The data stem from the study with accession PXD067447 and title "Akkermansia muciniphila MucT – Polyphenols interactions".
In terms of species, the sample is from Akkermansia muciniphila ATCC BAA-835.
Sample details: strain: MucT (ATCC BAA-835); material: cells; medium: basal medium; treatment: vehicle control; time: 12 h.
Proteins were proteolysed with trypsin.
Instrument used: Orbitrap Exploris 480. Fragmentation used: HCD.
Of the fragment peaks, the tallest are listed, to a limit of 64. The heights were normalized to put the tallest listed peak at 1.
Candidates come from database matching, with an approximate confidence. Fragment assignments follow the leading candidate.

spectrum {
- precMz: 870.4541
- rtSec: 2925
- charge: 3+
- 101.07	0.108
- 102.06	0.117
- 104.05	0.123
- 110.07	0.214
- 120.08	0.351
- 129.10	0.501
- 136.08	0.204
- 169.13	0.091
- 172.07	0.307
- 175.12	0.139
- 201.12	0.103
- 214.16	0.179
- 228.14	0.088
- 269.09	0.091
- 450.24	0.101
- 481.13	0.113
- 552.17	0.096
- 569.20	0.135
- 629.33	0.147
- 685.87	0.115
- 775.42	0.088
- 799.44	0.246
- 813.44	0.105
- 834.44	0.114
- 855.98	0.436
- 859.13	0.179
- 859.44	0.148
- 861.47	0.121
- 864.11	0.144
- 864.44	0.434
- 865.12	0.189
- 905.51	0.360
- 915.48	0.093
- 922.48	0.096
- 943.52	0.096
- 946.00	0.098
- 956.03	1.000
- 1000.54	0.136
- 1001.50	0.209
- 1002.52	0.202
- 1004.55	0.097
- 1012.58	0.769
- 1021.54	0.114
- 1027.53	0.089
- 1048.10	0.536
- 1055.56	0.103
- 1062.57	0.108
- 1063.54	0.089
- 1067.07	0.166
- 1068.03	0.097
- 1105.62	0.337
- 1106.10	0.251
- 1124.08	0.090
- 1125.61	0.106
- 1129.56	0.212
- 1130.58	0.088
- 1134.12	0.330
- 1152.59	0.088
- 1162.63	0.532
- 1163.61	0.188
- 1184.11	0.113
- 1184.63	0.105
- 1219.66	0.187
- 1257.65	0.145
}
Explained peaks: [(101.07, "immonium Q"), (102.06, "immonium E"), (110.07, "immonium H"), (120.08, "immonium F"), (172.07, "b2"), (175.12, "y1"), (201.12, "internal-TV"), (228.14, "internal-LN"), (269.09, "b3-17"), (569.20, "b7-17"), (629.33, "y10(2+)"), (685.87, "y11(2+)"), (799.44, "y13(2+)"), (813.44, "y22(3+)"), (855.98, "y14(2+)"), (864.44, "y7"), (905.51, "y15(2+)"), (956.03, "y16(2+)"), (1001.50, "y8"), (1012.58, "y17(2+)"), (1048.10, "y18(2+)"), (1105.62, "y19(2+)"), (1125.61, "y20-17(2+)"), (1129.56, "y9"), (1134.12, "y20(2+)"), (1162.63, "y21(2+)"), (1219.66, "y22(2+)"), (1257.65, "y10")]
Match: GNNGGDALTVLNILKQHGWEIGFR, very likely
Molecular formula: C116H181N35O34; Precursor error: -4.0 ppm; Share of listed intensity explained: 62%; Bond coverage: 16 of 23; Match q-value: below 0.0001; Protein: ADP-dependent (S)-NAD(P)H-hydrate dehydratase (nnrD, B2URH2); Residues: 55-78; Observed mass: 2608.340 Da; Order taken from the database: G1-N2, N12-I13, G18-F23